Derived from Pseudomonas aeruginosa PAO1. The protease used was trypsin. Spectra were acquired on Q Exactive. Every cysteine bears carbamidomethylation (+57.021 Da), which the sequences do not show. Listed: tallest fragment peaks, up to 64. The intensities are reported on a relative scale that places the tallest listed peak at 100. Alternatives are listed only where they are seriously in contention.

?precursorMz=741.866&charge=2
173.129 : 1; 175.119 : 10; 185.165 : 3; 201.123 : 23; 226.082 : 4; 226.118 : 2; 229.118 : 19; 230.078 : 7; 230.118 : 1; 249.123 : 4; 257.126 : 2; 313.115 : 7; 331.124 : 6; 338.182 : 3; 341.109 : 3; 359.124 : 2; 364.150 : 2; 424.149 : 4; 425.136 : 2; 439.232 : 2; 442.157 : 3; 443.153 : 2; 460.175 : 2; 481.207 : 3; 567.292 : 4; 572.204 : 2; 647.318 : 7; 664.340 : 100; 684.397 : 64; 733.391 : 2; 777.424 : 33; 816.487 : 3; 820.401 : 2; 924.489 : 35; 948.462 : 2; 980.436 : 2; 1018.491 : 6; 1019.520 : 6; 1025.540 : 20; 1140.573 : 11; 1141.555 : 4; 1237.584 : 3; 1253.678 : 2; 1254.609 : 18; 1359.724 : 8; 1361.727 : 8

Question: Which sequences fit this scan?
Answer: VENDTFLPQTYR [high]

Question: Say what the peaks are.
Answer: 175.119 -> y1, 338.182 -> y2, 439.232 -> y3, 567.292 -> y4, 664.340 -> y5, 777.424 -> y6, 924.489 -> y7, 1025.540 -> y8, 1140.573 -> y9, 1254.609 -> y10, 229.118 -> b2, 647.318 -> y5-NH3, 1237.584 -> y10-NH3, 201.123 -> a2, 226.118 -> int(PQ), 230.078 -> int(ND), 249.123 -> int(TF), 313.115 -> int(NDT-H2O), 331.124 -> int(NDT), 364.150 -> int(DTF)

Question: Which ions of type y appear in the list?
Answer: y1, y2, y3, y4, y5, y6, y7, y8, y9 and y10.

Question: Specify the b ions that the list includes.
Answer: b2.